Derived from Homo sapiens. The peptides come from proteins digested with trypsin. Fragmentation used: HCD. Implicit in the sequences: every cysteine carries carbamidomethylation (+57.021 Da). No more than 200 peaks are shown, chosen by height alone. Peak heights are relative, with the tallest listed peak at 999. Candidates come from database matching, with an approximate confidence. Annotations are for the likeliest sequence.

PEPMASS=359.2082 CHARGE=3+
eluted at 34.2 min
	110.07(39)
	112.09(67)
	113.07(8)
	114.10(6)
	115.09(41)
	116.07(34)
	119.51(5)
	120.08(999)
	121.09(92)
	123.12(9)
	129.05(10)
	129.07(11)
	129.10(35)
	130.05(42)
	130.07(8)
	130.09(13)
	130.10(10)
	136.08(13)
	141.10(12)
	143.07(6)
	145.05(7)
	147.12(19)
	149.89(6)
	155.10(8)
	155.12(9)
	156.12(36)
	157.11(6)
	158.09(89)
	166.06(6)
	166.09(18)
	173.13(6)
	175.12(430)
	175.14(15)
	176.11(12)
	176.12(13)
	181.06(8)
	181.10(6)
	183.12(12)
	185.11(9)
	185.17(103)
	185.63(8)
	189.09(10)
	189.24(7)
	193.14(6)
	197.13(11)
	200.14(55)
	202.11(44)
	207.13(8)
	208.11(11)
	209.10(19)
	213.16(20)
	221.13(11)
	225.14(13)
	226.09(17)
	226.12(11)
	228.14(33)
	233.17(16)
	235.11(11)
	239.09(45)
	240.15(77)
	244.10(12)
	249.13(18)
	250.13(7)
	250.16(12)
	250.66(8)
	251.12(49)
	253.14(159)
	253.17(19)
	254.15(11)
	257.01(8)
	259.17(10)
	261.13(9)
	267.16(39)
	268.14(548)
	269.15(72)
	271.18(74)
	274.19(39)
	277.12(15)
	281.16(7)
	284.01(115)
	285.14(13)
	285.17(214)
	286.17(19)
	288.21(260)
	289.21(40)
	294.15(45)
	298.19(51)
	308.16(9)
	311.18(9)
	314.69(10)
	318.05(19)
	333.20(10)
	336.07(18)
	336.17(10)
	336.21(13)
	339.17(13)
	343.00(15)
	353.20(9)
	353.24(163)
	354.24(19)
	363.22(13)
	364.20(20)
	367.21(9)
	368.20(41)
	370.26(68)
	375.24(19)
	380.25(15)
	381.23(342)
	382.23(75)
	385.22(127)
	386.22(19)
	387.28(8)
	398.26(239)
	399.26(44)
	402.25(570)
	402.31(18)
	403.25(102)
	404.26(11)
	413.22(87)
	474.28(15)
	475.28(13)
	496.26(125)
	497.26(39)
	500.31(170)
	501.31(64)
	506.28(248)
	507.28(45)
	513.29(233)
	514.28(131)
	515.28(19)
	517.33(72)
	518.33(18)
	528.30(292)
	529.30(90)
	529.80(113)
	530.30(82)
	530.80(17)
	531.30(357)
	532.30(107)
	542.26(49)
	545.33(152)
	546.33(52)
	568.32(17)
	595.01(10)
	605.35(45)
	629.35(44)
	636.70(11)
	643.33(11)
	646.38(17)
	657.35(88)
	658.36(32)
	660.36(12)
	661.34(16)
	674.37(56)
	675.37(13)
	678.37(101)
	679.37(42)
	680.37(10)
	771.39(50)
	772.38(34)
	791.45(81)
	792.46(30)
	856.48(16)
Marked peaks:
- y1 +R, 175.12
- y2 +L, 288.21
- y3 +N, 402.25
- y4 +E, 531.30
- y5 +F, 678.37
- y6 +L, 791.45
- y7(2+) +R, 474.28
- b2 +QR, 285.17
- b3 +L, 398.26
- b4 +F, 545.33
- b5 +E, 674.37
- y1-H2O, 157.11
- y1-NH3, 158.09
- y2-NH3, 271.18
- y3-NH3, 385.22
- y4-H2O, 513.29
- y5-H2O, 660.36
- y5-NH3, 661.34
- b2-H2O, 267.16
- b2-NH3, 268.14
- b3-H2O, 380.25
- b3-NH3, 381.23
- b4-NH3, 528.30
- b5-NH3, 657.35
- b6-NH3, 771.39
- a3, 370.26
- a4, 517.33
- a5, 646.38
- internal-NL-CO, 200.14
- internal-EN-H2O, 226.09
- internal-NL, 228.14
- internal-EN, 244.10
- internal-FE-CO, 249.13
- internal-FE, 277.12
- immonium R-NH3, 112.09
- immonium F, 120.08
- immonium F+i, 121.09
- y1+i, 176.12
- b2-NH3+i, 269.15
- b2+i, 286.17
- y2+i, 289.21
- b3-NH3+i, 382.23
- y3-NH3+i, 386.22
- b3+i, 399.26
- y3+i, 403.25
- y3+2i, 404.26
- a4+i, 518.33
- b4-NH3+i, 529.30
- y4+i, 532.30
- b4+i, 546.33
- b5+i, 675.37
- y5+i, 679.37
- y5+2i, 680.37
- y6+i, 792.46
What it could be:
* QRLFENLR (confidence 99%)
Modifications: none
Chemical formula: C47H78N16O13
Theoretical neutral mass: 1074.5934 Da
Error: +8.7 ppm